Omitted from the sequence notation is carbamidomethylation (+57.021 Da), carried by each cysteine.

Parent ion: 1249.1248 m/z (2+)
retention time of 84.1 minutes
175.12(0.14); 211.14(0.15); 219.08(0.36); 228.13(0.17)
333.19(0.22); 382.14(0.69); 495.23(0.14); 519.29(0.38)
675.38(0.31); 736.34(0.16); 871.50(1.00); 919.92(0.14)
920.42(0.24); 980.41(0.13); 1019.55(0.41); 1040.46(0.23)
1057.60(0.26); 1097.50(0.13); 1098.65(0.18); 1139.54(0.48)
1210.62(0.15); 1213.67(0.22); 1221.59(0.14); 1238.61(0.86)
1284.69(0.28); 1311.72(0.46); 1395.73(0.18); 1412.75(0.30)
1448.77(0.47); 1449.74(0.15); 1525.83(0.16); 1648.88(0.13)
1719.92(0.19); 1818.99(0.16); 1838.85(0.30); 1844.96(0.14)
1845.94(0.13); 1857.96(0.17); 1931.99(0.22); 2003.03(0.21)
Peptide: M(+15.99)AYIASGDFIQADNLPVGVSVWK, probability 0.99
Calculated mass: 2496.2359 Da
Bonds covered: 14 of 22
Source protein: Bee-milk protein (100116091, A0A7M6UFA6)
Location: 38-60
Taxon: Nasonia vitripennis
Fragment assignments: 211.14 is int(LP), 219.08 is b2, 228.13 is int(NL), 333.19 is y2, 382.14 is b3, 495.23 is b4, 519.29 is y4, 675.38 is y6, 871.50 is y8, 1098.65 is y10, 1213.67 is y11, 1284.69 is y12, 1395.73 is y13-NH3, 1412.75 is y13, 1525.83 is y14, 1844.96 is y17, 1931.99 is y18, 2003.03 is y19

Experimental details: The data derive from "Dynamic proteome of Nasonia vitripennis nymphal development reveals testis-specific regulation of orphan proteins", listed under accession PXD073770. Source organism: Nasonia vitripennis. Enzyme used for proteolysis: trypsin. These spectra were measured on Q Exactive HF.